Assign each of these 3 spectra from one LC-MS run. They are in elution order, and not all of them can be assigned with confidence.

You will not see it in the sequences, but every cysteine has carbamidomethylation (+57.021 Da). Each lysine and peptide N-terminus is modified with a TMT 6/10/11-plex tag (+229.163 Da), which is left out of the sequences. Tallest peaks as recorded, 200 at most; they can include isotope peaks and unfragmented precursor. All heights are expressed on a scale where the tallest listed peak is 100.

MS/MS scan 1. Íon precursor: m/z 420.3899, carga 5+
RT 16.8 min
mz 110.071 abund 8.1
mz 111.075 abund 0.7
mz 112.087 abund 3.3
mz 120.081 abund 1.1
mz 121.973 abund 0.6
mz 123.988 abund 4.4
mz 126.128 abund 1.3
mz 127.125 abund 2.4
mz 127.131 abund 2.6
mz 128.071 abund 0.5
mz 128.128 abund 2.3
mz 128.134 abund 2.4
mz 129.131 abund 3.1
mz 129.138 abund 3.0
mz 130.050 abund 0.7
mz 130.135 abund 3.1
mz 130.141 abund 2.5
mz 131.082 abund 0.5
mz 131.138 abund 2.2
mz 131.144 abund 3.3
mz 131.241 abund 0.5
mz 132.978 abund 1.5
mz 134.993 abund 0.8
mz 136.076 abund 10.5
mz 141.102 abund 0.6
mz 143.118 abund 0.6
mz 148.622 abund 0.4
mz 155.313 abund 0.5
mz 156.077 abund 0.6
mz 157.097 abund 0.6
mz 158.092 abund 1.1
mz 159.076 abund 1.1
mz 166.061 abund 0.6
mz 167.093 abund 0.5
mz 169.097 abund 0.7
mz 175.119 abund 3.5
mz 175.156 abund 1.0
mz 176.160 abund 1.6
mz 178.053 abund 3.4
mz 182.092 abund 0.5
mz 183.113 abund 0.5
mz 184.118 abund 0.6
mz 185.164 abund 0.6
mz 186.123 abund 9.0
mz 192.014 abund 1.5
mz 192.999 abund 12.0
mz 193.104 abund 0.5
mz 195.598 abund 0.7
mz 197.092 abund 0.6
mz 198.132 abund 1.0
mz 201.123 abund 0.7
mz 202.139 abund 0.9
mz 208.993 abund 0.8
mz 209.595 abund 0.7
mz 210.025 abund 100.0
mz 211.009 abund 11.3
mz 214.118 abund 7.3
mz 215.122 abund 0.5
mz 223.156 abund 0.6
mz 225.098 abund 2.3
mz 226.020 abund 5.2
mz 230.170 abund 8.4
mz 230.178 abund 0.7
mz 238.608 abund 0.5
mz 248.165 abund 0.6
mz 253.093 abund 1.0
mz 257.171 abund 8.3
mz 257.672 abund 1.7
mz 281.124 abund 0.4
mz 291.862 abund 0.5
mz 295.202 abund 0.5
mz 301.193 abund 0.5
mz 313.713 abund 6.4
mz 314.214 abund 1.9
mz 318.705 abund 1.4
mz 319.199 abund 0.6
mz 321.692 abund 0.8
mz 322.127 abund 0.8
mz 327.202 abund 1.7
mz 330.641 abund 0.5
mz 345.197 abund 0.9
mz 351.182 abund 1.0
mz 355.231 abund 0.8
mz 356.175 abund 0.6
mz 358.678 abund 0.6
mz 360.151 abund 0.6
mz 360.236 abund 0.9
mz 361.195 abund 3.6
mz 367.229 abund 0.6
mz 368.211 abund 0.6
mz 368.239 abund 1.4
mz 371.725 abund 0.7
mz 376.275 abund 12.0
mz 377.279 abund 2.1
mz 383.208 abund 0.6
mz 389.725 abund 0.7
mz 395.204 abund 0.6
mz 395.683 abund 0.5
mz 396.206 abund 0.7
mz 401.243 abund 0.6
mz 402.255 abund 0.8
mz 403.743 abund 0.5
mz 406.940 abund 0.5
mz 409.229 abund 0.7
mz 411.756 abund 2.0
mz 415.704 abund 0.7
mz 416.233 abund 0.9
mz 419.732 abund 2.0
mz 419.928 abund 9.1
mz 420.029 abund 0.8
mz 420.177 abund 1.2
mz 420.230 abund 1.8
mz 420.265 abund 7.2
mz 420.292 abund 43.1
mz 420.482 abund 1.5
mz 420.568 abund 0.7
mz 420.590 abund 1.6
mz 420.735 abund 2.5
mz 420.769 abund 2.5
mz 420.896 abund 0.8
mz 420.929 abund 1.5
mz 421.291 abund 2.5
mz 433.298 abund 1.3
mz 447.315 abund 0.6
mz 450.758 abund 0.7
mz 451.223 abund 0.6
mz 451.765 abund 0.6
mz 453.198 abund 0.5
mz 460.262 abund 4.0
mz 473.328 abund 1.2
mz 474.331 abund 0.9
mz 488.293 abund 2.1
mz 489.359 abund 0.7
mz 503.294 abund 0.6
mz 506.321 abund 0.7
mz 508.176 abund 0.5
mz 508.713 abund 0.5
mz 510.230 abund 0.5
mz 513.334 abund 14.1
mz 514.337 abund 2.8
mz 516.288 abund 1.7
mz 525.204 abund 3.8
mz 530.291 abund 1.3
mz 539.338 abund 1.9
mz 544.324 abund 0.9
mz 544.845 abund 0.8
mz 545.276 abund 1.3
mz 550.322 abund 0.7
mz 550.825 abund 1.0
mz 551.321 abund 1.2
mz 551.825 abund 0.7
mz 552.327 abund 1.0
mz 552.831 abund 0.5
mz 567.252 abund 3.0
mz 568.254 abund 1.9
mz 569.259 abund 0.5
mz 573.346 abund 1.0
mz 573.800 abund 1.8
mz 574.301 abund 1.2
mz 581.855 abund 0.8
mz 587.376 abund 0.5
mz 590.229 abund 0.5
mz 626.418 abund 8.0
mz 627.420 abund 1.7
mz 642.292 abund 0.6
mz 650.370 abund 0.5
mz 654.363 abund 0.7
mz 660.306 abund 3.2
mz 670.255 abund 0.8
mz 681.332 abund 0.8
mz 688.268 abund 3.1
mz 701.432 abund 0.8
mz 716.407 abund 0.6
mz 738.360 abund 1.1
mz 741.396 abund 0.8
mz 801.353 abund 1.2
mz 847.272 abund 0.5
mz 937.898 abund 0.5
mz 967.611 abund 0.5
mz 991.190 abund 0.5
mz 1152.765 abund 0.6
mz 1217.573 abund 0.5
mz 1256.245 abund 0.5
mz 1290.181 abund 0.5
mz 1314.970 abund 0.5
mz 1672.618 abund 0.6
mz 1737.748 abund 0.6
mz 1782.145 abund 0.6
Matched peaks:
* 110.071 = imm. H
* 111.075 = imm. H M+1
* 112.087 = imm. R-17
* 126.128 = reporter
* 127.125 = reporter
* 127.131 = reporter
* 128.128 = reporter
* 128.134 = reporter
* 129.131 = reporter
* 129.138 = reporter
* 130.135 = reporter
* 130.141 = reporter
* 131.138 = reporter
* 131.144 = reporter
* 136.076 = imm. Y
* 158.092 = y1-17
* 175.119 = y1
* 184.118 = b1^2
* 230.170 = intact tag
* 351.182 = b4^2
* 367.229 = b1
* 395.683 = y6^2
* 409.229 = y3
* 415.704 = b5^2
* 451.223 = b6^2
* 453.198 = y7^2
* 508.713 = y8-18^2
* 530.291 = b2
Best match: HYNGEAYEDDEHHPR (confidence 60%)
Precursor neutral mass: 2096.913 Da

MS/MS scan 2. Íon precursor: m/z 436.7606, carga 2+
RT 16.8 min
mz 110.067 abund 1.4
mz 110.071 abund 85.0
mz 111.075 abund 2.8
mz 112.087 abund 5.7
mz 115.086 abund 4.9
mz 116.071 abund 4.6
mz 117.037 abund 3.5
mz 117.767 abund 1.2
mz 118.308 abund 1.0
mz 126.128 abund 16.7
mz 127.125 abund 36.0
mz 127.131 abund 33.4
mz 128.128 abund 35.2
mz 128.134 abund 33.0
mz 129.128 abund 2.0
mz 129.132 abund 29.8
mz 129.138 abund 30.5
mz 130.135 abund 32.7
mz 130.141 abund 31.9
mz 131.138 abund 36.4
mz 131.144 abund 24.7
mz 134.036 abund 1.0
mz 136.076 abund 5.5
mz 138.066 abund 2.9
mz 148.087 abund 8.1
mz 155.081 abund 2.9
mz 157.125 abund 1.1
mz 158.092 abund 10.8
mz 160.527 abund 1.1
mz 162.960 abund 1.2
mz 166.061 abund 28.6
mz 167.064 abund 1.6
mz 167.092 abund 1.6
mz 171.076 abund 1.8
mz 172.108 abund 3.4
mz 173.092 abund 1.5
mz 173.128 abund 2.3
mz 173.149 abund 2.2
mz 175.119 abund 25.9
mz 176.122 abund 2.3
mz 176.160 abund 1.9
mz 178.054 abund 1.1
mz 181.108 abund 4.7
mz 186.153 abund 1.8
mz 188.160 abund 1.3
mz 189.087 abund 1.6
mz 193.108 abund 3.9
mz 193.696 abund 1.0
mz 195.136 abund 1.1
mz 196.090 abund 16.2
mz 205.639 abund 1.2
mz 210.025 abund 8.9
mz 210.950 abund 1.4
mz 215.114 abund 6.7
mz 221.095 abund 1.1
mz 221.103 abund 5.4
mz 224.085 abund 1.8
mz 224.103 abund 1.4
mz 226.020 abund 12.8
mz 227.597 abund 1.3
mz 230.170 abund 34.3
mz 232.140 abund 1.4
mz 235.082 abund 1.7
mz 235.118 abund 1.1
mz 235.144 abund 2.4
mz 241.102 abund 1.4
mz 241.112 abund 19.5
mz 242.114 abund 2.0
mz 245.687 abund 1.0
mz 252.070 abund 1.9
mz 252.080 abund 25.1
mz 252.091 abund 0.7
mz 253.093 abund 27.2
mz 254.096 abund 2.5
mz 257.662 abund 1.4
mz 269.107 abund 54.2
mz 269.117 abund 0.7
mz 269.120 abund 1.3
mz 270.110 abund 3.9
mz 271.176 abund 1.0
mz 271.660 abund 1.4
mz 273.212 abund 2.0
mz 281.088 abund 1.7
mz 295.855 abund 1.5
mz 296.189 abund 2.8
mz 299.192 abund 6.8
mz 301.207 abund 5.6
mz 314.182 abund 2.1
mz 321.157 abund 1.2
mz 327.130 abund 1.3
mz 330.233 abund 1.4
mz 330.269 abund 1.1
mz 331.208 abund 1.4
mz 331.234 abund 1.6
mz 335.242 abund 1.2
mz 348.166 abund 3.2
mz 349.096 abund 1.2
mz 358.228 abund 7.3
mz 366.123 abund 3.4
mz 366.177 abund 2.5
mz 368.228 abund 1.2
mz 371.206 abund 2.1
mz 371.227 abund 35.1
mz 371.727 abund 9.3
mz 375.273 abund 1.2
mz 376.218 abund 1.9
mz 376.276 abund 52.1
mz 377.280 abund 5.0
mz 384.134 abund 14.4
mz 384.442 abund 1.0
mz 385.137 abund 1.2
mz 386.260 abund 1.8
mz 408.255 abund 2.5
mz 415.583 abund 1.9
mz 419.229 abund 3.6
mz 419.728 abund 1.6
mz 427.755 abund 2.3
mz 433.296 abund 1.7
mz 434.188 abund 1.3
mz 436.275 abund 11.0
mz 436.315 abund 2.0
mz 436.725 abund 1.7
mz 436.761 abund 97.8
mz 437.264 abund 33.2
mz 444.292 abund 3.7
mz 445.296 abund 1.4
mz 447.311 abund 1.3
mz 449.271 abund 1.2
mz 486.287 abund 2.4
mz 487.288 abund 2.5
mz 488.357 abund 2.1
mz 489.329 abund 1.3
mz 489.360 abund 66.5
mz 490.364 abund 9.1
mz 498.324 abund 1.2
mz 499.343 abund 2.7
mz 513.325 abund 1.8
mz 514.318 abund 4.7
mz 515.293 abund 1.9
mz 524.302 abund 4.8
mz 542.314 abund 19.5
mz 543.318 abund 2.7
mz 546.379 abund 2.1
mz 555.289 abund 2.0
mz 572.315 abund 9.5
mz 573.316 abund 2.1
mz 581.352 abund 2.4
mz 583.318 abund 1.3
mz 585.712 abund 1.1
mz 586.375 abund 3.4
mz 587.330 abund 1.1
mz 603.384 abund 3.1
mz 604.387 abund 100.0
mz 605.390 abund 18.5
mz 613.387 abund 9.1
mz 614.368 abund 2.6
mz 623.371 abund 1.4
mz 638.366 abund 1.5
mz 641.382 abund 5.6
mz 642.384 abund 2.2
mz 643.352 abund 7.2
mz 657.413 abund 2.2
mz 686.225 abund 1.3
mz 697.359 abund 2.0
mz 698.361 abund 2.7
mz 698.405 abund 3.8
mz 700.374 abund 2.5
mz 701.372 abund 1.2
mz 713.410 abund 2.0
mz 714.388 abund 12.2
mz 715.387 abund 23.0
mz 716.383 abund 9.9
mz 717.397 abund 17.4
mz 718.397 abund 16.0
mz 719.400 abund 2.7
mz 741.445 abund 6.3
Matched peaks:
* 112.087 = imm. R-17
* 126.128 = reporter
* 127.125 = reporter
* 127.131 = reporter
* 128.128 = reporter
* 128.134 = reporter
* 129.128 = reporter
* 129.132 = reporter
* 129.138 = reporter
* 130.135 = reporter
* 130.141 = reporter
* 131.138 = reporter
* 131.144 = reporter
* 158.092 = y1-17
* 175.119 = y1
* 176.122 = y1 M+1
* 215.114 = y2-17
* 230.170 = intact tag
* 232.140 = y2
* 273.212 = a1
* 301.207 = b1
* 314.182 = y3-17
* 330.233 = a2
* 331.208 = y3
* 358.228 = b2
* 427.755 = precursor-18^2
* 436.761 = precursor^2
* 437.264 = precursor^2 M+1
* 514.318 = a4
* 515.293 = y5
* 524.302 = b4-18
* 542.314 = b4
* 543.318 = b4 M+1
* 555.289 = y6-17
* 572.315 = y6
* 573.316 = y6 M+1
* 613.387 = a5
* 623.371 = b5-18
* 641.382 = b5
* 642.384 = b5 M+1
* 698.405 = b6
Best match: AGPSVGR (confidence 90%)
Modifications: only the fixed ones
Elemental formula: C34[13C]4H66N11[15N]O11
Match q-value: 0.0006
Species: Mus musculus
Precursor neutral mass: 871.507 Da
Order not shown by the fragments: P3-S4

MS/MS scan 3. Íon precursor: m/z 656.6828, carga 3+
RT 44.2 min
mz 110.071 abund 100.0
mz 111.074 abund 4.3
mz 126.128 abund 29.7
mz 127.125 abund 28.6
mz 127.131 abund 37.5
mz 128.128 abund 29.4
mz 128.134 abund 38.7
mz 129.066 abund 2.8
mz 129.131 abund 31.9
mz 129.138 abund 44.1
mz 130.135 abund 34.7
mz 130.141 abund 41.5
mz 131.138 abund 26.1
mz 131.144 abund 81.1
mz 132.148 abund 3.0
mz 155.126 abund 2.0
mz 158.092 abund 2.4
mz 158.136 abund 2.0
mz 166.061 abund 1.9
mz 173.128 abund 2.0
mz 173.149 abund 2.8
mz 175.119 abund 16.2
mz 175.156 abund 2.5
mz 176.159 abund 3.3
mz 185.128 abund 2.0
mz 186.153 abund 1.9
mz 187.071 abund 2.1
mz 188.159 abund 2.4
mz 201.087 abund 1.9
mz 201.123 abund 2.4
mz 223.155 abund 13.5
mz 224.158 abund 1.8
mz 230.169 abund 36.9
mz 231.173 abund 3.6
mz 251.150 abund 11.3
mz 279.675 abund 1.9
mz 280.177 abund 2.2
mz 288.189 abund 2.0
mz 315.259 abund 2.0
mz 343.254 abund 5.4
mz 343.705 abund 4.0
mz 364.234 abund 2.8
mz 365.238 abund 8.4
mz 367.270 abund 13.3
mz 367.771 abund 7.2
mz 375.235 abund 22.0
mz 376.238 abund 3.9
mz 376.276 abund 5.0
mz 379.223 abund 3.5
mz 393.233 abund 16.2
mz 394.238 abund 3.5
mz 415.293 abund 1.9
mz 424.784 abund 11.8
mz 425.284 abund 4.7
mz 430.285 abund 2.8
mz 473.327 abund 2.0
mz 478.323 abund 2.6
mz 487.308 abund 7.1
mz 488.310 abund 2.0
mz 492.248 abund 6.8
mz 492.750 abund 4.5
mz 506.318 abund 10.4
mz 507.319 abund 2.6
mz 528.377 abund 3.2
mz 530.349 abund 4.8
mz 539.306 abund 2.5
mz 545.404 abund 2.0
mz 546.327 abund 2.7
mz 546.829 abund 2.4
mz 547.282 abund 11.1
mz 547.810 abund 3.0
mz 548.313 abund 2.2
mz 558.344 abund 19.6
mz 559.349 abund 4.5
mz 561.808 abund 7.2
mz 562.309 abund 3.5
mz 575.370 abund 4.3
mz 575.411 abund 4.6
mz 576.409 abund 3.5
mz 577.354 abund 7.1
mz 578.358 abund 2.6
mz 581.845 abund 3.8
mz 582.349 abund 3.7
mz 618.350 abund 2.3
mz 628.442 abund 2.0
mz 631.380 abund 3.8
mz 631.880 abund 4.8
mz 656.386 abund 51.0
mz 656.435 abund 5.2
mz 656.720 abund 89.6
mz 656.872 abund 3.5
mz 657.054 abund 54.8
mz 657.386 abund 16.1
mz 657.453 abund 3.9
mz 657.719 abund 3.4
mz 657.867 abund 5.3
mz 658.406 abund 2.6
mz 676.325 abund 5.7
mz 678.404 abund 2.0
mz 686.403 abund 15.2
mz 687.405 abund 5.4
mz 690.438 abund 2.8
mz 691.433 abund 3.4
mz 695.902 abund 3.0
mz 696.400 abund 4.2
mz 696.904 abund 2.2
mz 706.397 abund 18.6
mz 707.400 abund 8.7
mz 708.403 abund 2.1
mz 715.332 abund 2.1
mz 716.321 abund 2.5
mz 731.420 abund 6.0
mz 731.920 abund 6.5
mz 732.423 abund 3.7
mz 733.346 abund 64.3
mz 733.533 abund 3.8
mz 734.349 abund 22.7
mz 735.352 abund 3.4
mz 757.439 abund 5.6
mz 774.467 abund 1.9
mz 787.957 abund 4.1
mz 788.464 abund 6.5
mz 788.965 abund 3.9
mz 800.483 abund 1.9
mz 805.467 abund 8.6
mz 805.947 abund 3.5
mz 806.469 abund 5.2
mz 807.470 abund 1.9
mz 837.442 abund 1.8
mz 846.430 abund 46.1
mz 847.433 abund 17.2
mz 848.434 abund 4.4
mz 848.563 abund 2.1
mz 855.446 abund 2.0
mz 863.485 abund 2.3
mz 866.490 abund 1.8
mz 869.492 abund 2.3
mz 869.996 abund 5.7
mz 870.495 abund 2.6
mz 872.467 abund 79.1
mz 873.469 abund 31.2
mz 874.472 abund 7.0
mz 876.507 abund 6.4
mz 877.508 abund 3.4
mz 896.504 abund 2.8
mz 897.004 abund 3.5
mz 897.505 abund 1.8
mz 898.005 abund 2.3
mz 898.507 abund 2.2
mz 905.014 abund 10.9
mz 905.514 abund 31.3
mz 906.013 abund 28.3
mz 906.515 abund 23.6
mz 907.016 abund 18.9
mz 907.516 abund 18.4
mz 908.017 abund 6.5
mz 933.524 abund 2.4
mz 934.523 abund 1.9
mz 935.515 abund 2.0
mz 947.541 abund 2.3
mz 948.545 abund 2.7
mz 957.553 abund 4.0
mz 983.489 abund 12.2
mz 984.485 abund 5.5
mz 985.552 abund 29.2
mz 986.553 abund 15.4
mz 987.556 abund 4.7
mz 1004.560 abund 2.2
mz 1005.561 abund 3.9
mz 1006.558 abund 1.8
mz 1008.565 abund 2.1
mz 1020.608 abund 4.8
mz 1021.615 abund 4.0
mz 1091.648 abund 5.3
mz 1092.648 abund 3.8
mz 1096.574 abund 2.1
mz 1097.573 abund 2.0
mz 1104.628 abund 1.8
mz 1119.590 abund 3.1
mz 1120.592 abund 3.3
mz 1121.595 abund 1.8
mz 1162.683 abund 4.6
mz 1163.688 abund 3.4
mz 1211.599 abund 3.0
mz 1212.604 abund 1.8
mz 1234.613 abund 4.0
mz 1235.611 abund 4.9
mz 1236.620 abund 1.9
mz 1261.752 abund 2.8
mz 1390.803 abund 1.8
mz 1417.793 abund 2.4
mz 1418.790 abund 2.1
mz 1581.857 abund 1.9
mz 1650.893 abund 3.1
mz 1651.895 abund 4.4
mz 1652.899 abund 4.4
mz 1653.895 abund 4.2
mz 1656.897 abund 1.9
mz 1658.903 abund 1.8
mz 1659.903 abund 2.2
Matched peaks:
* 110.071 = imm. H
* 111.074 = imm. H M+1
* 126.128 = reporter
* 127.125 = reporter
* 127.131 = reporter
* 128.128 = reporter
* 128.134 = reporter
* 129.066 = int. GA
* 129.131 = reporter
* 129.138 = reporter
* 130.135 = reporter
* 130.141 = reporter
* 131.138 = reporter
* 131.144 = reporter
* 132.148 = reporter M+1
* 158.092 = y1-17
* 173.128 = int. SI-28
* 175.119 = y1
* 187.071 = int. AD
* 201.123 = int. SI
* 223.155 = int. LH-28
* 224.158 = int. LH-28 M+1
* 230.169 = intact tag
* 231.173 = intact tag M+1
* 251.150 = int. LH
* 315.259 = a1
* 343.254 = b1
* 364.234 = int. LHI
* 375.235 = y3
* 376.238 = y3 M+1
* 430.285 = b2
* 487.308 = b3
* 488.310 = b3 M+1
* 492.248 = y9^2
* 492.750 = y9^2 M+1
* 530.349 = a4
* 547.282 = y5
* 558.344 = b4
* 559.349 = b4 M+1
* 561.808 = b9^2
* 562.309 = b9^2 M+1
* 618.350 = b10^2
* 658.406 = a5
* 676.325 = y6
* 686.403 = b5
* 687.405 = b5 M+1
* 715.332 = y7-18
* 716.321 = y7-17
* 733.346 = y7
* 734.349 = y7 M+1
* 735.352 = y7 M+2
* 757.439 = b6
* 846.430 = y8
* 847.433 = y8 M+1
* 848.434 = y8 M+2
* 855.446 = b7-17
* 872.467 = b7
* 873.469 = b7 M+1
* 874.472 = b7 M+2
* 957.553 = a8
* 983.489 = y9
* 984.485 = y9 M+1
* 985.552 = b8
* 986.553 = b8 M+1
* 987.556 = b8 M+2
* 1096.574 = y10
* 1097.573 = y10 M+1
* 1211.599 = y11
* 1212.604 = y11 M+1
Best match: LSGAQADLHIGEGDSIR (confidence 99%)
Modifications: only the fixed ones
Elemental formula: C80[13C]4H139N24[15N]O29
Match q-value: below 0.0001
Species: Mus musculus
Precursor neutral mass: 1967.027 Da
Order not shown by the fragments: G13-D14, S15-I16
Probable second peptide in the scan: YLAEVAAGDDKK (3+, m/z 656.39): y1 376.276, b2 506.318, b3 577.354, b4 706.397, y2 733.533, b5 805.467, y3 848.563, b6 876.507, b7 947.541, b8 1004.560, y5 1020.608, y6 1091.648, b9 1119.590, y7 1162.683, b10 1234.613, y8 1261.752

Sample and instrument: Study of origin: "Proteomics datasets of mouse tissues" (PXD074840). The sample was obtained from Mus musculus. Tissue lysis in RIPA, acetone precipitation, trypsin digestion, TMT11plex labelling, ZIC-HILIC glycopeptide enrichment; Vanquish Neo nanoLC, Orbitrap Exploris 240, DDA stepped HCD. Recorded for this sample: strain: C57BL/6N; sex: male and female mixed in TMT set. Protease used: trypsin. The measurements used Orbitrap Exploris 240 as the mass spectrometer and HCD for fragmentation.